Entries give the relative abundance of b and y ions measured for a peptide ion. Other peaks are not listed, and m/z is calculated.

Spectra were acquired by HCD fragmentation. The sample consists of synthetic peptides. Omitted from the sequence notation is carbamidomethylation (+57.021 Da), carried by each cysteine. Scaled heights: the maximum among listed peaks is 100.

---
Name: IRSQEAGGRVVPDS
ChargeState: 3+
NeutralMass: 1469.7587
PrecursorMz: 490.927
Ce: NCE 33
mass_to_charge: [106.050, 221.077, 243.145, 270.192, 307.666, 318.130, 343.185, 357.224, 400.206, 417.198, 478.257, 485.283, 527.791, 577.325, 614.326, 625.852, 679.345, 683.365, 685.363, 729.389, 742.384, 786.410, 799.406, 857.448, 1054.575]
ab: [27, 2, 1, 4, 4, 25, 1, 1, 1, 1, 30, 8, 36, 100, 15, 1, 7, 83, 2, 1, 1, 10, 1, 4, 1]
label: ["y1", "y2", "b4^2", "b2", "b5^2", "y3", "b6^2", "b3", "b8^2", "y4", "b9^2", "b4", "b10^2", "b11^2", "b5", "b12^2", "y13^2", "b13^2", "b6", "y7", "b7", "y8", "b8", "y9", "b10"]

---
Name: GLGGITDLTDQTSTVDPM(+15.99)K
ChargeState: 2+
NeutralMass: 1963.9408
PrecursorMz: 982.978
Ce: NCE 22
mass_to_charge: [147.113, 285.156, 391.201, 398.240, 499.287, 506.228, 605.296, 614.314, 706.344, 727.398, 784.361, 793.376, 828.446, 869.414, 894.424, 897.925, 943.473, 1022.482, 1071.532, 1137.509, 1238.557, 1351.641, 1459.728, 1466.668, 1567.716, 1574.754]
ab: [6, 26, 100, 31, 21, 68, 9, 27, 11, 26, 8, 25, 15, 7, 26, 28, 12, 16, 7, 38, 54, 24, 11, 25, 34, 26]
label: ["y1", "b4", "y3", "b5", "b6", "y4", "y5", "b7", "y6", "b8", "y14^2", "y7", "b9", "y16^2", "y8", "y17^2", "b10", "y9", "b11", "y10", "y11", "y12", "b15", "y13", "y14", "b16"]

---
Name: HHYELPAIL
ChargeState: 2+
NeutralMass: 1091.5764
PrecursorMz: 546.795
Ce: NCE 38
mass_to_charge: [132.102, 245.186, 275.125, 284.119, 340.661, 389.188, 413.276, 424.706, 438.188, 567.231, 680.315, 777.368, 848.405, 961.489]
ab: [16, 15, 63, 4, 10, 10, 3, 1, 13, 40, 100, 5, 34, 1]
label: ["y1", "y2", "b2", "b4^2", "b5^2", "b6^2", "y4", "b7^2", "b3", "b4", "b5", "b6", "b7", "b8"]

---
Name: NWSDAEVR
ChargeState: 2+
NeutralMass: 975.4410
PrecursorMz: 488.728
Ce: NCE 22
mass_to_charge: [175.119, 274.187, 301.130, 388.162, 403.230, 431.706, 474.267, 503.188, 589.294, 676.326, 703.268, 862.405]
ab: [2, 6, 29, 3, 3, 9, 8, 1, 18, 100, 1, 2]
label: ["y1", "y2", "b2", "b3", "y3", "y7^2", "y4", "b4", "y5", "y6", "b6", "y7"]

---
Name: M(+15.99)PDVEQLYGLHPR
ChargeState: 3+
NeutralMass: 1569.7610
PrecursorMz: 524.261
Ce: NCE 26
mass_to_charge: [175.119, 205.119, 245.095, 272.172, 290.172, 360.122, 371.703, 409.231, 428.245, 459.191, 492.275, 522.315, 556.796, 579.336, 588.233, 606.330, 650.306, 663.844, 712.370, 716.292, 742.399, 829.376, 855.484, 1049.461]
ab: [7, 9, 11, 35, 20, 4, 46, 26, 12, 12, 14, 11, 15, 100, 17, 13, 11, 30, 35, 50, 63, 36, 13, 7]
label: ["y1", "y3^2", "b2", "y2", "y5^2", "b3", "y6^2", "y3", "y7^2", "b4", "y8^2", "y4", "y9^2", "y5", "b5", "y10^2", "b11^2", "y11^2", "y12^2", "b6", "y6", "b7", "y7", "b9"]

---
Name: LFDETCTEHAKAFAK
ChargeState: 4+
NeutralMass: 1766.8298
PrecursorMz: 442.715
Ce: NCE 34
mass_to_charge: [147.113, 183.113, 218.150, 261.160, 365.218, 376.187, 386.727, 436.255, 451.248, 501.772, 564.350, 581.787, 632.311, 635.388, 696.832, 754.346, 772.446, 901.489, 1002.537]
ab: [100, 11, 27, 15, 14, 14, 29, 27, 5, 29, 11, 34, 30, 23, 9, 16, 25, 7, 8]
label: ["y1", "y3^2", "y2", "b2", "y3", "b3", "y7^2", "y4", "y8^2", "y9^2", "y5", "y10^2", "y11^2", "y6", "y12^2", "y13^2", "y7", "y8", "y9"]

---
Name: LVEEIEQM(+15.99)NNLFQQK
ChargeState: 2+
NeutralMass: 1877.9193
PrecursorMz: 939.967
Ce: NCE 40
mass_to_charge: [147.113, 213.160, 275.171, 342.202, 403.230, 471.245, 550.298, 663.382, 777.425, 891.468, 1038.504, 1295.605]
ab: [19, 100, 21, 35, 18, 25, 54, 17, 11, 14, 2, 2]
label: ["y1", "b2", "y2", "b3", "y3", "b4", "y4", "y5", "y6", "y7", "y8", "y10"]

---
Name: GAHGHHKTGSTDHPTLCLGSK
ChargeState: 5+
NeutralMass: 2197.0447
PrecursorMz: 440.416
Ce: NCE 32
mass_to_charge: [129.066, 147.113, 234.145, 266.125, 291.166, 323.146, 363.183, 404.250, 413.707, 441.869, 442.218, 460.205, 507.903, 536.258, 545.598, 564.279, 564.281, 593.771, 597.264, 662.300, 677.365]
ab: [15, 45, 29, 21, 100, 5, 31, 43, 11, 14, 16, 8, 49, 12, 12, 14, 14, 25, 14, 51, 7]
label: ["b2", "y1", "y2", "b3", "y3", "b4", "b7^2", "y4", "b8^2", "b13^3", "b9^2", "b5", "b15^3", "b11^2", "b16^3", "y10^2", "y5", "b12^2", "b6", "b13^2", "y6"]

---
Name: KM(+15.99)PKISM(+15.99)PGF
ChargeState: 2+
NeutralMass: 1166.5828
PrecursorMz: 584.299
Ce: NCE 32
mass_to_charge: [166.086, 223.108, 276.138, 320.160, 467.196, 501.759, 614.369, 848.437, 892.460, 1039.495]
ab: [16, 5, 21, 100, 4, 7, 4, 22, 43, 6]
label: ["y1", "y2", "b2", "y3", "y4", "b9^2", "b5", "b7", "y8", "y9"]

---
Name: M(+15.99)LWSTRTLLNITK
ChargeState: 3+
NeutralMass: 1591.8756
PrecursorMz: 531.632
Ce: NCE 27
mass_to_charge: [147.113, 248.160, 261.127, 294.689, 361.245, 396.197, 446.721, 447.206, 475.287, 479.806, 530.330, 559.805, 573.846, 588.372, 616.826, 666.885, 673.368, 701.456, 723.427, 802.503, 892.435, 1005.519, 1232.646]
ab: [5, 6, 11, 1, 1, 1, 1, 6, 3, 1, 5, 1, 47, 5, 3, 100, 1, 2, 18, 4, 1, 1, 1]
label: ["y1", "y2", "b2", "y5^2", "y3", "b6^2", "b7^2", "b3", "y4", "y8^2", "y9^2", "b9^2", "y10^2", "y5", "b10^2", "y11^2", "b11^2", "y6", "y12^2", "y7", "b7", "b8", "b10"]

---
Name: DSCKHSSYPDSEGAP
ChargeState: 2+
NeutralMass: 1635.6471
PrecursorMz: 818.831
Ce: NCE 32
mass_to_charge: [116.071, 187.108, 460.204, 589.233, 632.749, 672.284, 697.270, 715.283, 725.781, 761.299, 761.317, 802.315, 965.378]
ab: [100, 18, 12, 19, 14, 10, 28, 11, 54, 33, 33, 12, 50]
label: ["y1", "y2", "y5", "b10^2", "b11^2", "y7", "b12^2", "b6", "b13^2", "b14^2", "y14^2", "b7", "b8"]

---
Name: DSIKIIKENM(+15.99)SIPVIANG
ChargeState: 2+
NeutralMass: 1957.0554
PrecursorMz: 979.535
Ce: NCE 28
mass_to_charge: [190.082, 261.119, 374.203, 557.329, 570.325, 670.413, 683.409, 694.876, 792.937, 849.479, 884.997, 1288.657, 1388.745]
ab: [8, 3, 15, 16, 100, 23, 5, 18, 25, 16, 13, 7, 34]
label: ["y2", "y3", "y4", "b5", "y6", "b6", "y7", "b12^2", "b14^2", "b15^2", "b16^2", "y12", "b12"]

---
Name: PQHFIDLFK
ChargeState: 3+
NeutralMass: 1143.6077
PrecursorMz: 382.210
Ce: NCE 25
mass_to_charge: [147.113, 182.092, 226.119, 255.627, 294.181, 312.169, 318.192, 363.178, 369.682, 391.726, 407.265, 426.224, 460.255, 510.246, 522.292, 524.285, 635.376, 738.357, 782.445, 851.441]
ab: [38, 15, 10, 22, 37, 8, 4, 73, 67, 8, 29, 13, 6, 49, 100, 8, 31, 30, 13, 25]
label: ["y1", "b3^2", "b2", "b4^2", "y2", "b5^2", "y5^2", "b3", "b6^2", "y6^2", "y3", "b7^2", "y7^2", "b4", "y4", "y8^2", "y5", "b6", "y6", "b7"]